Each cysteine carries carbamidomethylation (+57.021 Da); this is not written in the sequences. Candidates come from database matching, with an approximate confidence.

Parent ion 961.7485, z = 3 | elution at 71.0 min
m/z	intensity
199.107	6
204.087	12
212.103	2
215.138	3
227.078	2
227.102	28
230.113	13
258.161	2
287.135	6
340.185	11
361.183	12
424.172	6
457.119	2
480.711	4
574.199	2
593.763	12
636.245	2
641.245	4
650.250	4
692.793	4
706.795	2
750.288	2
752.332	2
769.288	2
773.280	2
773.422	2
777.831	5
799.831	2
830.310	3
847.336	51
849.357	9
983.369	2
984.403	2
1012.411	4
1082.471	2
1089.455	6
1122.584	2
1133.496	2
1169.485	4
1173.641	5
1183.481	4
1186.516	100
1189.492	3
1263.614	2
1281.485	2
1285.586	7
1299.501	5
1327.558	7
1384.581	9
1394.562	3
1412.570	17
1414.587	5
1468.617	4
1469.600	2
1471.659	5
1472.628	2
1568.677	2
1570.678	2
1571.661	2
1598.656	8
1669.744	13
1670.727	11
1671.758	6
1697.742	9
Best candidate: TQGYDSECRDSIWVPELPNCDADR 0.99
Modified residues: only the fixed ones; Formula: C119H179N35O45S2; Calculated monoisotopic mass: 2882.2236 Da; Precursor mass error: +0.0 ppm; Intensity explained: 77%; Measured neutral mass: 2882.224 Da
Ions assigned:
y3 361.183
y5 636.245
y6 750.288
y7 847.336
y7++ 424.172
y8++ 480.711
y9 1089.455
y10 1186.516
y10++ 593.763
y11 1285.586
y12 1471.659
y14 1671.758
y22++ 1327.558
b2 230.113
b3 287.135
b11 1299.501
b11++ 650.250
b12 1412.570
b12++ 706.795
b13 1598.656
b13++ 799.831
b14 1697.742
b14++ 849.357
y7-NH3 830.310
y10-NH3 1169.485
b2-H2O 212.103
b11-H2O 1281.485
b11-H2O++ 641.245
b12-H2O 1394.562
a12 1384.581
PE-CO internal 199.107
PE internal 227.102
PEL internal 340.185

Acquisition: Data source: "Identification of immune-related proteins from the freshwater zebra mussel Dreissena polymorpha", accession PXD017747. The sample was obtained from Dreissena polymorpha. Digestion was done with trypsin. The measurements were made on Q Exactive HF.